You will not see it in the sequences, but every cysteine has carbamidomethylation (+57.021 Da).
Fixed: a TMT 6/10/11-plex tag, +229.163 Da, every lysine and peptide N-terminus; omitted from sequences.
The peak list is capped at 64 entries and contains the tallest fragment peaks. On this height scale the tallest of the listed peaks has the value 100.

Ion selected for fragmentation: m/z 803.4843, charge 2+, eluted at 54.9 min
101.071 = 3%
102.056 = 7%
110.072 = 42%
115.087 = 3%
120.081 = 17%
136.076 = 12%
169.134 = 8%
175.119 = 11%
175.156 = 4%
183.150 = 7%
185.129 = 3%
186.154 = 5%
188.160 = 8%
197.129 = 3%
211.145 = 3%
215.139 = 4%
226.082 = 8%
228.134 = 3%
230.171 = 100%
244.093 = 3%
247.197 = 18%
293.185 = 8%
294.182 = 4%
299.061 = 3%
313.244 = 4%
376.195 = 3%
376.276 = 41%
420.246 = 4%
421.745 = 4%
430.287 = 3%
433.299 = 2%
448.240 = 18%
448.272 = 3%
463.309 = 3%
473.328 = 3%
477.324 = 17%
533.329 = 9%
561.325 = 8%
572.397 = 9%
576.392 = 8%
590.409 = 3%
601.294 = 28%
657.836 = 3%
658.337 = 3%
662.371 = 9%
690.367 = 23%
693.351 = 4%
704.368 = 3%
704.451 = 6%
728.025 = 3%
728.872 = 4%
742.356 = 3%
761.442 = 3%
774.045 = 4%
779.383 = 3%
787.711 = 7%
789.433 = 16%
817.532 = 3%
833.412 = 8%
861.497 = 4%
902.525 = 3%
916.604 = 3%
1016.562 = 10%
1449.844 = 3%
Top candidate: W(+31.99)LEVINITK, probability 90%
Modifications: dioxidation on W1 | Error: -0.2 ppm | Explained intensity: 50% | Bond coverage: 8 of 8 | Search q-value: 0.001 | Protein match: Titin (Ttn, A2ASS6) | Protein's organism: Mus musculus | Order not shown by the fragments: none
Peak labels:
102.056: imm. E
230.171: whole tag
376.276: y1
420.246: a1
448.240: b1
477.324: y2
533.329: a2
561.325: b2
572.397: y3-H2O
590.409: y3
662.371: a3
690.367: b3
704.451: y4
761.442: a4
789.433: b4
817.532: y5
902.525: b5
916.604: y6
1016.562: b6

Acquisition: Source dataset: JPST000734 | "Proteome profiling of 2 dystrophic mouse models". Sample source (organism): Mus musculus. Experimental condition: strain: C57BL/6 background; material: tibialis anterior muscle; health: mixed: healthy and Duchenne muscular dystrophy models; time: 16 weeks of age; multiplexed genotypes: wild type, mdx, mdx52 (3 mice each); fraction: IEF fraction 72. The protease used was trypsin. Fragmentation was carried out by HCD, with Q Exactive as the instrument.